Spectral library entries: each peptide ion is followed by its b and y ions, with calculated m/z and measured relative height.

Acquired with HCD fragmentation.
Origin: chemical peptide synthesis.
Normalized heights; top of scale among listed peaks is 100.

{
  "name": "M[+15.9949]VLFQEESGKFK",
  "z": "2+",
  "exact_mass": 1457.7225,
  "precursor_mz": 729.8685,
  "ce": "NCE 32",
  "ms2": [[147.113,8,"y1+"],[247.111,92,"b2+"],[294.181,21,"y2+"],[360.195,100,"b3+"],[422.276,7,"y3+"],[476.740,4,"y8++"],[479.298,14,"y4+"],[507.264,6,"b4+"],[550.275,10,"y9++"],[566.330,29,"y5+"],[606.817,11,"y10++"],[695.372,21,"y6+"],[824.415,38,"y7+"],[952.473,42,"y8+"],[1099.542,100,"y9+"],[1212.626,71,"y10+"],[1311.694,4,"y11+"]]
}

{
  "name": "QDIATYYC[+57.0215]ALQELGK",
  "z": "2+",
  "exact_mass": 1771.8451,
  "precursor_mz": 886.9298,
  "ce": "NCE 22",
  "ms2": [[147.113,5,"y1+"],[204.134,39,"y2+"],[244.093,29,"b2+"],[317.218,15,"y3+"],[357.177,49,"b3+"],[428.214,31,"b4+"],[446.261,21,"y4+"],[529.262,20,"b5+"],[541.271,1,"y9++"],[574.320,24,"y5+"],[622.803,1,"y10++"],[673.326,7,"y11++"],[687.404,13,"y6+"],[692.325,20,"b6+"],[708.845,8,"y12++"],[758.441,19,"y7+"],[765.387,11,"y13++"],[855.388,11,"b7+"],[918.471,58,"y8+"],[1015.419,5,"b8+"],[1081.535,100,"y9+"],[1086.456,6,"b9+"],[1199.540,7,"b10+"],[1244.598,69,"y10+"],[1327.599,6,"b11+"],[1345.646,61,"y11+"],[1416.683,49,"y12+"],[1456.641,4,"b12+"],[1529.767,10,"y13+"],[1569.725,10,"b13+"],[1626.747,3,"b14+"]]
}

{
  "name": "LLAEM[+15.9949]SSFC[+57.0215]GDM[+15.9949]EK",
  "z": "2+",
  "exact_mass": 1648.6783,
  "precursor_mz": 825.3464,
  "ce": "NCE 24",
  "ms2": [[147.113,10,"y1+"],[227.175,83,"b2+"],[276.155,9,"y2+"],[298.213,37,"b3+"],[423.191,18,"y3+"],[427.255,27,"b4+"],[538.218,8,"y4+"],[538.705,1,"y9++"],[574.291,20,"b5+"],[595.239,49,"y5+"],[612.222,29,"y10++"],[661.323,10,"b6+"],[676.744,29,"y11++"],[712.262,100,"y12++"],[748.355,5,"b7+"],[755.270,57,"y6+"],[768.804,28,"y13++"],[895.423,6,"b8+"],[902.338,40,"y7+"],[989.370,43,"y8+"],[1055.454,6,"b9+"],[1076.402,70,"y9+"],[1223.438,43,"y10+"],[1227.502,4,"b11+"],[1352.480,24,"y11+"],[1423.517,43,"y12+"],[1503.580,3,"b13+"]]
}

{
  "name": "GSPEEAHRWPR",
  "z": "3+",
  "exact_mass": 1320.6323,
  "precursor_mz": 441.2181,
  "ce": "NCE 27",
  "ms2": [[145.061,10,"b2+"],[411.728,5,"y6++"],[476.249,18,"y7++"],[540.770,32,"y8++"],[589.297,100,"y9++"]]
}

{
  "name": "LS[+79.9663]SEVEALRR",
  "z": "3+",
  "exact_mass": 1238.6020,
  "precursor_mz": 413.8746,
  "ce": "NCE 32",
  "ms2": [[175.119,80,"y1+"],[222.656,4,"y3++"],[258.174,51,"y4++"],[281.090,5,"b2+"],[322.696,24,"y5++"],[331.220,5,"y2+"],[372.230,100,"y6++"],[436.751,43,"y7++"],[444.304,6,"y3+"],[480.267,80,"y8++"],[644.384,25,"y5+"],[743.452,10,"y6+"]]
}

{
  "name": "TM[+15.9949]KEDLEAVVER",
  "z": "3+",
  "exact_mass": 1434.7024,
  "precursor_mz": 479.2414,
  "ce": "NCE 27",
  "ms2": [[175.119,13,"y1+"],[202.119,4,"y3++"],[249.090,5,"b2+"],[251.653,11,"y4++"],[287.171,4,"y5++"],[304.162,23,"y2+"],[311.131,7,"b5++"],[367.673,9,"b6++"],[377.185,2,"b3+"],[403.230,97,"y3+"],[432.194,22,"b7++"],[467.713,28,"b8++"],[502.298,67,"y4+"],[506.228,3,"b4+"],[517.247,3,"b9++"],[573.336,100,"y5+"],[594.317,11,"y10++"],[621.255,19,"b5+"],[667.835,6,"y11++"],[702.378,27,"y6+"],[734.339,16,"b6+"],[815.462,1,"y7+"],[863.382,10,"b7+"],[934.419,17,"b8+"],[1033.487,2,"b9+"],[1059.532,1,"y9+"]]
}

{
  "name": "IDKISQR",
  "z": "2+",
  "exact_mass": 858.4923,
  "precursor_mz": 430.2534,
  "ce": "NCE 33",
  "ms2": [[175.119,76,"y1+"],[229.118,10,"b2+"],[303.178,5,"y2+"],[316.198,29,"y5++"],[357.213,31,"b3+"],[373.711,53,"y6++"],[390.210,82,"y3+"],[470.297,6,"b4+"],[503.294,100,"y4+"],[631.389,50,"y5+"],[746.416,97,"y6+"]]
}

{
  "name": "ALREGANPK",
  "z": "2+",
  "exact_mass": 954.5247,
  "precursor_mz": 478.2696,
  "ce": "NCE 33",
  "ms2": [[147.113,11,"y1+"],[185.128,2,"b2+"],[244.166,53,"y2+"],[341.230,5,"b3+"],[356.690,3,"b7++"],[358.208,2,"y3+"],[405.217,2,"b8++"],[442.751,2,"y8++"],[527.294,3,"b5+"],[598.331,18,"b6+"],[712.374,100,"b7+"],[771.411,2,"y7+"],[809.426,1,"b8+"]]
}